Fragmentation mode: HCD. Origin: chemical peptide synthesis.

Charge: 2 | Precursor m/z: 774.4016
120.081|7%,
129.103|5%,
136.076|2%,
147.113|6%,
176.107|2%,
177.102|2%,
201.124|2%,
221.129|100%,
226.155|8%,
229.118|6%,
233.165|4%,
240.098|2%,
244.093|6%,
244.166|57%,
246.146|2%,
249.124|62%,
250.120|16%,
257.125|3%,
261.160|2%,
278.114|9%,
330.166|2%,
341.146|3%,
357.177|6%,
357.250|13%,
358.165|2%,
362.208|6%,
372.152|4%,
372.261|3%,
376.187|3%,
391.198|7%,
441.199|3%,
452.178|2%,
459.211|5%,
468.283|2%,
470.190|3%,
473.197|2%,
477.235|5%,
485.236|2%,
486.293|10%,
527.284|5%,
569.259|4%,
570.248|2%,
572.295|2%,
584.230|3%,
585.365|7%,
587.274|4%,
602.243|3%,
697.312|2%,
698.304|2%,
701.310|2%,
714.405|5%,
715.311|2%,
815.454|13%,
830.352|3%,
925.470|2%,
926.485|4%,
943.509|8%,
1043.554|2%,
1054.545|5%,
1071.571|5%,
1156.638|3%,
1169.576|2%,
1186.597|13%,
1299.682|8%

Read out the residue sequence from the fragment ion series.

With m/z 774.4016 and charge 2+, the precursor has a neutral mass of 1546.789 Da.

y series, C-terminal residue first, counted from water plus a proton (19.018):
y1 147.113: +128.095 = K
y2 244.166: +97.053 = P
y3 357.250: +113.084 = L/I
y4 486.293: +129.043 = E
y5 585.365: +99.072 = V
y6 714.405: +129.040 = E
y7 815.454: +101.049 = T
y8 943.509: +128.055 = Q
y9 1071.571: +128.062 = Q
y10 1186.597: +115.026 = D
y11 1299.682: +113.085 = L/I
Last y ion to MH+: 248.11 = maybe F + T; order not shown

For the b series, read from the N-terminus and start from a proton (1.007):
b2 249.124: +248.117 = maybe F + T; order not shown
b3 362.208: +113.084 = L/I
b4 477.235: +115.027 = D

Putting the steps together: (248.117 Da)LDQQTEVELPK. This is not a full sequence. Any L could be I.

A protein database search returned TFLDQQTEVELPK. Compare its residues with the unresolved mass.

248.117: TF, 248.116 by calculation
The peptide's calculated mass is 1546.788 Da.

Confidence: 99%
Explained peaks: y1 = 147.11 | y2 = 244.17 | y3 = 357.25 | y4 = 486.29 | y5 = 585.37 | y6 = 714.41 | y7 = 815.45 | y8 = 943.51 | y9 = 1071.57 | y10 = 1186.60 | y11 = 1299.68 | b2 = 249.12 | b3 = 362.21 | b4 = 477.24 | y1-18 = 129.10 | y2-18 = 226.16 | y4-18 = 468.28 | y8-17 = 926.49 | y9-17 = 1054.55 | y9-18^2+ = 527.28 | y10-17 = 1169.58 | a2 = 221.13 | int(LD-28) = 201.12 | int(LD) = 229.12 | int(FL-28) = 233.17 | int(DQ) = 244.09 | int(QQ) = 257.13 | int(FL) = 261.16 | int(TEV) = 330.17 | int(LDQ) = 357.18 | int(EVE) = 358.17 | int(DQQ) = 372.15 | int(FLD) = 376.19 | int(TEVE) = 459.21 | int(DQQT) = 473.20 | int(LDQQ) = 485.24 | immonium F = 120.08